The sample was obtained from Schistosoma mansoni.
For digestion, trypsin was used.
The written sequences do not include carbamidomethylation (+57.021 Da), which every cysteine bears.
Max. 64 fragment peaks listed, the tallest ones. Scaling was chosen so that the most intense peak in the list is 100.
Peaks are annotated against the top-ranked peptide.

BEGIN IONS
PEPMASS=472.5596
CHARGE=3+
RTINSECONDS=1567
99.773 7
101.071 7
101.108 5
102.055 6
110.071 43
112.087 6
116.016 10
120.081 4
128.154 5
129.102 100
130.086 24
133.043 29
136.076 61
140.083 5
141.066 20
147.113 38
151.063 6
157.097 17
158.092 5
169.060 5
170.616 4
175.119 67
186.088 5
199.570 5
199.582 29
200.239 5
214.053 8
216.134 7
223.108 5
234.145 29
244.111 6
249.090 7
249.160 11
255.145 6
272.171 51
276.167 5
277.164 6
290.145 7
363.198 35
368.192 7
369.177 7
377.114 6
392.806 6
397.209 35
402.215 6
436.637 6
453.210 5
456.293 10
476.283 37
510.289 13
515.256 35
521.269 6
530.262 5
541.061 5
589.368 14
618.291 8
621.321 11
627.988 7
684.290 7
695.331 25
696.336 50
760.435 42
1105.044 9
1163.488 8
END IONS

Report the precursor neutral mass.
Result 1414.657 Da; calc: (m/z − 1.00728) × 3.

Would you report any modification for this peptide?
None.

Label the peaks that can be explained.
147.113 → y1
234.145 → y2
397.209 → y3
510.289 → y4
402.215 → b3
618.291 → b5
129.102 → y1-18
130.086 → y1-17
216.134 → y2-18
621.321 → y5-17
101.108 → a1
377.114 → int(CTD)
101.071 → imm(Q)
133.043 → imm(C(cam))
136.076 → imm(Y)

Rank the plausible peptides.
KICTDCQIYSK [high, 99%]

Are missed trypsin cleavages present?
Missed cleavages: 1; C-terminal to K1.

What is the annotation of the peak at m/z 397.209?
The peak at m/z 397.209 is y3: the last 3 residues (YSK), charge 1+.

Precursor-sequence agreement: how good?
Using the theoretical m/z of 472.5601, one obtains an error of -1.1 ppm.

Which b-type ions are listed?
b3 and b5.